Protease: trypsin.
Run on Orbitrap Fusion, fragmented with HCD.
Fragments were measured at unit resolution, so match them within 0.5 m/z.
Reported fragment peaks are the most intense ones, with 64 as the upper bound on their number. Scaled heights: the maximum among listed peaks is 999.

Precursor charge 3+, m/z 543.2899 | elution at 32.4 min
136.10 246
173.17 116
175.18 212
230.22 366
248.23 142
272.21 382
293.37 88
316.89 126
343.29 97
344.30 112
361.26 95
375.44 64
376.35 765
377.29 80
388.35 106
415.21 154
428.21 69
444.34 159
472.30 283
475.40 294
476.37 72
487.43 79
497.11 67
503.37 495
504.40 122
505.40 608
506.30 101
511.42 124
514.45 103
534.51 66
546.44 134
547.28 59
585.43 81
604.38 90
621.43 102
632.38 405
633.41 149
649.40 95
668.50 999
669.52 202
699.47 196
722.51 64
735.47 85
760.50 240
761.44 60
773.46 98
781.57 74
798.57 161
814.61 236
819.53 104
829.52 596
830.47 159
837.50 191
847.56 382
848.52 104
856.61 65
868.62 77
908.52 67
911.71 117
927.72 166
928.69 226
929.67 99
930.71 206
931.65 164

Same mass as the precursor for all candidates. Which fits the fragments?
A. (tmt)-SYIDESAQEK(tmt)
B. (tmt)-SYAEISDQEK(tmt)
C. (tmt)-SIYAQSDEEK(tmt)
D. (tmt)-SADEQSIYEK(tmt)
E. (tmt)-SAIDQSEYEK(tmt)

D, namely (tmt)-SADEQSIYEK(tmt). Matched b and y fragment ions: 5 for A, 4 for B, 4 for C, 11 for D and 6 for E.

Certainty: near certain
What each peak is: 136.10 imm Y | 376.35 y1 | 377.29 y1 M+1 | 388.35 b2 | 475.40 a3 | 487.43 y2-18 | 503.37 b3 | 504.40 b3 M+1 | 505.40 y2 | 506.30 y2 M+1 | 604.38 a4 | 632.38 b4 | 633.41 b4 M+1 | 668.50 y3 | 669.52 y3 M+1 | 760.50 b5 | 761.44 b5 M+1 | 781.57 y4 | 829.52 b6-18 | 830.47 b6-18 M+1 | 847.56 b6 | 848.52 b6 M+1 | 868.62 y5